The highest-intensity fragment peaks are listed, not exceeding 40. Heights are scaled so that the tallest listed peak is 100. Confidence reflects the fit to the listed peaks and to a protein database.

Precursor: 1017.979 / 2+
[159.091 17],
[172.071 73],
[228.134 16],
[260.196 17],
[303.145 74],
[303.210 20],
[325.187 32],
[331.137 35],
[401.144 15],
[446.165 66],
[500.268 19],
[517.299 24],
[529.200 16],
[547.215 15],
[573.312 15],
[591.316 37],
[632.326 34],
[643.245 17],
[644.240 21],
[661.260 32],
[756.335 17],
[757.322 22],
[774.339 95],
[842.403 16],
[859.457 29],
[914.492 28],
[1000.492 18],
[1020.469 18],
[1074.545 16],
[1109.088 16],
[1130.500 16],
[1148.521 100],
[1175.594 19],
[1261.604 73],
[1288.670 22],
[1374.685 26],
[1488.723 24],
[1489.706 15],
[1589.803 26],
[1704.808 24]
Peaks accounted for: {"260.20": "y2", "517.30": "y4", "632.33": "y5", "859.46": "y7", "1148.52": "y9", "1261.60": "y10", "1374.69": "y11", "1488.72": "y12", "1589.80": "y13", "1704.81": "y14", "331.14": "b2", "446.17": "b3", "547.22": "b4", "661.26": "b5", "774.34": "b6", "500.27": "y4-NH3", "1130.50": "y9-H2O", "529.20": "b4-H2O", "643.25": "b5-H2O", "644.24": "b5-NH3", "756.34": "b6-H2O", "757.32": "b6-NH3", "303.15": "a2", "228.13": "int(NL)", "159.09": "imm(W)"}
Interpretation: [+57.0215]-SWDTNLIEC[+57.0215]NLDQELK
Conf.: 0.65
Alternatives: none close

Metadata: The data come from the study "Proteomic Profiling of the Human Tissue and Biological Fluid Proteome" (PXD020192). organism=Homo sapiens. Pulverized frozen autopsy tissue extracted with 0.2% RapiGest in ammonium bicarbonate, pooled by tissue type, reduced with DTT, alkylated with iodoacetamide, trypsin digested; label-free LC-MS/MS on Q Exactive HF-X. Conditions of this sample: material: medulla oblongata; clinical group: normal. The enzyme used for digestion was trypsin. The fragments were produced by HCD.